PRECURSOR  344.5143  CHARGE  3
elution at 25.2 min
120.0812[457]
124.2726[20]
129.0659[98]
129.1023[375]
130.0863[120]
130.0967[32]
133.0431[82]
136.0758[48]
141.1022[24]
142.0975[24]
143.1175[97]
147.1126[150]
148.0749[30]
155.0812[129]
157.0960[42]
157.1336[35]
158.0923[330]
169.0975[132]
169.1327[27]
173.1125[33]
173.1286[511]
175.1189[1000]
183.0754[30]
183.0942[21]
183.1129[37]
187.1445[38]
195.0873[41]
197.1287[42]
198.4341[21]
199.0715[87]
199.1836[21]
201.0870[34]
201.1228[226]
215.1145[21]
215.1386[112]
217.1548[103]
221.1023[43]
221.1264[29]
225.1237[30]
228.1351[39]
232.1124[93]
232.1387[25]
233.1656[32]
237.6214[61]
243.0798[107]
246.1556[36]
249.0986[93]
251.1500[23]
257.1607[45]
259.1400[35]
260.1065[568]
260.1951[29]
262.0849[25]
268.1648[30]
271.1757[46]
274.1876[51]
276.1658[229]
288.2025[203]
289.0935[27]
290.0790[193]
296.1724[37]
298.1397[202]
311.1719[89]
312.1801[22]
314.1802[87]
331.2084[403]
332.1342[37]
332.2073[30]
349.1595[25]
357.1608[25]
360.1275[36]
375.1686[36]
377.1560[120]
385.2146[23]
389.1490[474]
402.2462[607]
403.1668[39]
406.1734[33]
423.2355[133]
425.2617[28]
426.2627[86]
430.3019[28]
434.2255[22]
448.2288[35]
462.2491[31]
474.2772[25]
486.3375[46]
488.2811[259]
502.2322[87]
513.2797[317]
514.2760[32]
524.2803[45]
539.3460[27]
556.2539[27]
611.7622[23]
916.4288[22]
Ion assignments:
- y1+, 175.1189
- y4+, 402.2462
- b2+, 260.1065
- b3+, 389.1490
- y3+, 331.2084
- y1-NH3+, 158.0923
- y5-NH3+, 513.2797
- a2+, 232.1124
- y3-NH3+, 314.1802
- b4+, 502.2322
- immonium C(cam), 133.0431
- y2+, 274.1876
- y2-NH3+, 257.1607
- int. AGV, 228.1351
- int. C(cam)EI, 403.1668
Ranked matches:
1) VC(cam)EIQAGVR: confident, 99%
PTMs: carbamidomethylation on C2
Molecular formula: C42H74N14O14S
Calculated mass: 1030.5230 Da
Bond coverage: 7 of 8
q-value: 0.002
Order not fixed by the main ion series: V1-C2

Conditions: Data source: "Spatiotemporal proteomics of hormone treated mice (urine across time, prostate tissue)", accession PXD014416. The sample was prepared from Mus musculus. Conditions of this sample: material: prostate; treatment: untreated; time: 8 weeks. Digestion protease: trypsin. MS/MS on Q Exactive, fragmentation by HCD.